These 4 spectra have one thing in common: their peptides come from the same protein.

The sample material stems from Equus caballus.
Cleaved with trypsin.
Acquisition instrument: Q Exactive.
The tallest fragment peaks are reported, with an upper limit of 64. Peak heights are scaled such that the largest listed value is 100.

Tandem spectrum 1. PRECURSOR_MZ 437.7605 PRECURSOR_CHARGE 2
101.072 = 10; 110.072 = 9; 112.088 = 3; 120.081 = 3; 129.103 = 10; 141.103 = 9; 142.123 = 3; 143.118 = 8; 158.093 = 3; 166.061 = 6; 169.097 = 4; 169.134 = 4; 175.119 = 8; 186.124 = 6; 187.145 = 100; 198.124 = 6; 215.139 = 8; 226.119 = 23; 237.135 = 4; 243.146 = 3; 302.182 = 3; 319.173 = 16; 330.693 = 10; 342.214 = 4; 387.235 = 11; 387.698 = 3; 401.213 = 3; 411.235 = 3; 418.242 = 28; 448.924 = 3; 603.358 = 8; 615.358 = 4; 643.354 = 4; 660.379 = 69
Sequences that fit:
#1 TLGK[Carbamidomethyl]VGSR [90%]
Labelled peaks: y1 at 175.119, y3 at 319.173, y4 at 418.242, y5 at 603.358, y5^2+ at 302.182, y6 at 660.379, y6^2+ at 330.693, y7^2+ at 387.235, b2 at 215.139, y1-NH3 at 158.093, y4-NH3 at 401.213, y6-NH3 at 643.354, a2 at 187.145, int. GK[Carbamidomethyl] at 243.146, int. GK[Carbamidomethyl]V at 342.214, immonium R-NH3 at 112.088

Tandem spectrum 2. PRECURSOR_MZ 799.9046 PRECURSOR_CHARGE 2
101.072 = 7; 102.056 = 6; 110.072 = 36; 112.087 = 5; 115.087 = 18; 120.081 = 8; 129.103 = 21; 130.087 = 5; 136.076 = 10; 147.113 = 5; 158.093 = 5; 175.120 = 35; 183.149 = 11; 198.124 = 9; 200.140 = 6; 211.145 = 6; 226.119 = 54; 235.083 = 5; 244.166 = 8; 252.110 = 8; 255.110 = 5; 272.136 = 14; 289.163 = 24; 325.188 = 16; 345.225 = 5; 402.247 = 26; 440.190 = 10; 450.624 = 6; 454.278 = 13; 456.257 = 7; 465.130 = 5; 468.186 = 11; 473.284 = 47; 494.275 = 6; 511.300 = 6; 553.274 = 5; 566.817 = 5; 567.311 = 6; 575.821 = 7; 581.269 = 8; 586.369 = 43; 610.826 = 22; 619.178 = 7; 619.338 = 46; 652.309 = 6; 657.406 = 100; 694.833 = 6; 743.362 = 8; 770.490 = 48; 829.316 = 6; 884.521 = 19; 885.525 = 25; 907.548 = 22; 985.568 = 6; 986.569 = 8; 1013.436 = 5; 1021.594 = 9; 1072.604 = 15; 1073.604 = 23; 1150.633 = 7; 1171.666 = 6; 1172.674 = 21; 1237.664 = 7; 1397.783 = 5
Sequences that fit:
#1 LPC[Trioxidation]SENHLALALNR [90%]
Labelled peaks: y1 at 175.120, y2 at 289.163, y3 at 402.247, y4 at 473.284, y5 at 586.369, y6 at 657.406, y7 at 770.490, y8 at 907.548, y8^2+ at 454.278, y9 at 1021.594, y9^2+ at 511.300, y10 at 1150.633, y10^2+ at 575.821, y11 at 1237.664, y11^2+ at 619.338, y12^2+ at 694.833, y13^2+ at 743.362, b2 at 211.145, b7 at 829.316, b9 at 1013.436, y1-NH3 at 158.093, y2-NH3 at 272.136, y4-NH3 at 456.257, y10-H2O^2+ at 566.817, y10-NH3^2+ at 567.311, y11-NH3^2+ at 610.826, a2 at 183.149, int. NH at 252.110, int. PC[Trioxidation]SE at 465.130, int. SENH at 468.186, immonium E at 102.056, immonium H at 110.072, immonium R-NH3 at 112.087

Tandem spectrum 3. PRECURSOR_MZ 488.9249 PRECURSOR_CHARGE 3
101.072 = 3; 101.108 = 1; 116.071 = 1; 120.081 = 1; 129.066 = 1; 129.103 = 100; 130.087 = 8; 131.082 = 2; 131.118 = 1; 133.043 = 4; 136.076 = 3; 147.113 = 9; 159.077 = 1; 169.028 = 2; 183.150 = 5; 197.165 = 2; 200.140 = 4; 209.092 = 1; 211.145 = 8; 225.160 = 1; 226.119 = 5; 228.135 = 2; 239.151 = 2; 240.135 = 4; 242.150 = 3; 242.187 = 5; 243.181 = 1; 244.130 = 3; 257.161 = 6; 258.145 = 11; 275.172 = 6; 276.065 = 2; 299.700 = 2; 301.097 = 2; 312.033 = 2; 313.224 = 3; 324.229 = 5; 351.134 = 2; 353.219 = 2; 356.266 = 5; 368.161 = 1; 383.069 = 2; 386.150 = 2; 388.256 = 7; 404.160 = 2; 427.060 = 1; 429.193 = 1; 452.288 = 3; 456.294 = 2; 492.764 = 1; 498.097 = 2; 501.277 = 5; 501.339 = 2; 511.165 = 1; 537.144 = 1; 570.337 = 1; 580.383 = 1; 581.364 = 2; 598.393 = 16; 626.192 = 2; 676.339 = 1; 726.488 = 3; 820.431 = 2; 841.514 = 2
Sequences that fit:
#1 LKAC[Trioxidation]C[Carbamidomethyl]DKPLLQK [90%]
Labelled peaks: y1 at 147.113, y2 at 275.172, y3 at 388.256, y4 at 501.339, y5 at 598.393, y5^2+ at 299.700, y6 at 726.488, y7 at 841.514, y8^2+ at 501.277, y11^2+ at 676.339, b2 at 242.187, b3 at 313.224, y1-H2O at 129.103, y1-NH3 at 130.087, y2-H2O at 257.161, y2-NH3 at 258.145, y5-NH3 at 581.364, y8-NH3^2+ at 492.764, b2-NH3 at 225.160, int. PLL at 324.229, int. KAC[Trioxidation] at 351.134, int. AC[Trioxidation]C[Carbamidomethyl] at 383.069, int. C[Carbamidomethyl]DK at 404.160, int. C[Trioxidation]C[Carbamidomethyl]D at 427.060, int. PLLQ at 452.288, int. AC[Trioxidation]C[Carbamidomethyl]D at 498.097, int. KAC[Trioxidation]C[Carbamidomethyl] at 511.165, immonium Q at 101.072, immonium K at 101.108, immonium C(cam) at 133.043

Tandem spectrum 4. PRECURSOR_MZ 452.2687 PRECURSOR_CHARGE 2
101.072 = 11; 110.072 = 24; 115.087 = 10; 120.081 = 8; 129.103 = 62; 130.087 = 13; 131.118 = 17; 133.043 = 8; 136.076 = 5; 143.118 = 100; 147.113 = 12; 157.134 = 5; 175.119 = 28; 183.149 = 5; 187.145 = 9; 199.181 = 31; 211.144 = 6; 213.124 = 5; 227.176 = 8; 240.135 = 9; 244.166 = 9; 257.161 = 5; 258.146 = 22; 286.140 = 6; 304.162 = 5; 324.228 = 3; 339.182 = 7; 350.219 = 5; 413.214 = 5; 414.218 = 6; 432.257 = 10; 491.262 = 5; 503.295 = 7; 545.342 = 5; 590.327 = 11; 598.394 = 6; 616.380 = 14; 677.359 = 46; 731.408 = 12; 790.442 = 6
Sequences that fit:
#1 LLSSAKER [99%]
Labelled peaks: y1 at 175.119, y2 at 304.162, y3 at 432.257, y4 at 503.295, y5 at 590.327, y6 at 677.359, y6^2+ at 339.182, y7 at 790.442, b2 at 227.176, a2 at 199.181

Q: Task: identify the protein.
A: Albumin (ALB, P35747).

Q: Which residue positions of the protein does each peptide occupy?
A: LLSSAKER (213-220), LKACCDKPLLQK (298-309), TLGKVGSR (452-459), LPCSENHLALALNR (469-482).

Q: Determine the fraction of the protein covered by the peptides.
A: Sequence coverage: 42/607 residues, 7%.